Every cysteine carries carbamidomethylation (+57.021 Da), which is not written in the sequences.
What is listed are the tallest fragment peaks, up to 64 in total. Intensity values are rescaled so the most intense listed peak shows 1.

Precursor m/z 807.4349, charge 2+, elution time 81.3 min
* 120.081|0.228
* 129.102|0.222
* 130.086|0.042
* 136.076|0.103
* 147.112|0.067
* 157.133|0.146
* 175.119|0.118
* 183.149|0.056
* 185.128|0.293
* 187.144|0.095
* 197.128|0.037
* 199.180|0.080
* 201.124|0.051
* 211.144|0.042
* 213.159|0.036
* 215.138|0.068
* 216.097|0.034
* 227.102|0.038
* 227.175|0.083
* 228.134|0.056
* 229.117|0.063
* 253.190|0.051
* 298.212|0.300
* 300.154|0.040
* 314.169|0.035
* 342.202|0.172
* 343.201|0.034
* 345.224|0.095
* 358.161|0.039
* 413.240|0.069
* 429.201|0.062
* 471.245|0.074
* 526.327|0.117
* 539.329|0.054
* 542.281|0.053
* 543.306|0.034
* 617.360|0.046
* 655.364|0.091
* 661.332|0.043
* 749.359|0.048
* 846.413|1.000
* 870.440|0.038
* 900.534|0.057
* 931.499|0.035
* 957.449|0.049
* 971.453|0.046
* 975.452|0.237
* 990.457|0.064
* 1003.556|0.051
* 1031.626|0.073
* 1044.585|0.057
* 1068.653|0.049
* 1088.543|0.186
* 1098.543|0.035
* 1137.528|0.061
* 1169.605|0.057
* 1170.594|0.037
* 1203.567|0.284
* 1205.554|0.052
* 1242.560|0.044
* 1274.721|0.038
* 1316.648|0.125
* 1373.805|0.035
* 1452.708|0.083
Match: AILLDLEPGTMDAVR
Confidence: confident
Next best: -
Mods: none
Molecular formula: C70H120N18O23S
Calculated mass: 1612.8494 Da
Explained intensity: 58%
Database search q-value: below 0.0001
Order taken from the database: A1-I2, G9-D12, A13-V14
Peaks accounted for: 175.12 is y1; 345.22 is y3; 749.36 is y7; 846.41 is y8; 975.45 is y9; 1088.54 is y10; 1203.57 is y11; 1316.65 is y12; 185.13 is b2; 298.21 is b3; 526.33 is b5; 957.45 is y9-18; 157.13 is a2; 199.18 is IL-28 internal; 201.12 is LD-28 internal; 227.10 is EP internal; 227.18 is IL internal; 229.12 is LD internal; 342.20 is LLD internal; 358.16 is DLE internal; 471.25 is LDLE internal

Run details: The sample was taken from Nasonia vitripennis. Protease for the digest: trypsin. Acquisition was done on Q Exactive HF.